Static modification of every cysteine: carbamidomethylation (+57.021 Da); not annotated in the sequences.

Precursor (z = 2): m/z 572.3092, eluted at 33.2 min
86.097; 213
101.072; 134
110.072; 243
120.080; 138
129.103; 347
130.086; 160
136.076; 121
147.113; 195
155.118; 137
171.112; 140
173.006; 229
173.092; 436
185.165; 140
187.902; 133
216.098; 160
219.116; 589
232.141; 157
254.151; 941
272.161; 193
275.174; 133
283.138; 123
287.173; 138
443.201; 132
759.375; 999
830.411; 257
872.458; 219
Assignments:
- 147.113: y1 +K
- 275.174: y3 +AG
- 759.375: y8
- 872.458: y9 +I
- 173.092: b2 +AT
- 272.161: b3 +V
- 129.103: y1-H2O
- 130.086: y1-NH3
- 254.151: b3-H2O
- 171.112: int IG
- 86.097: L/I immonium
- 101.072: Q immonium
Rank 1: ATVIGANNQAGK
Conf.: 90%
Modifications: none; Matched intensity: 60%; Bonds covered: 5 of 11; Measured neutral mass: 1142.604 Da

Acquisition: Experimental condition: organism: Thalassiosira pseudonana; strain: CCMP1335; material: whole cells; treatment: zinc added (no cobalt); time: log phase; medium: EDTA-buffered trace metal seawater medium. enzyme=trypsin. Spectra from Q Exactive.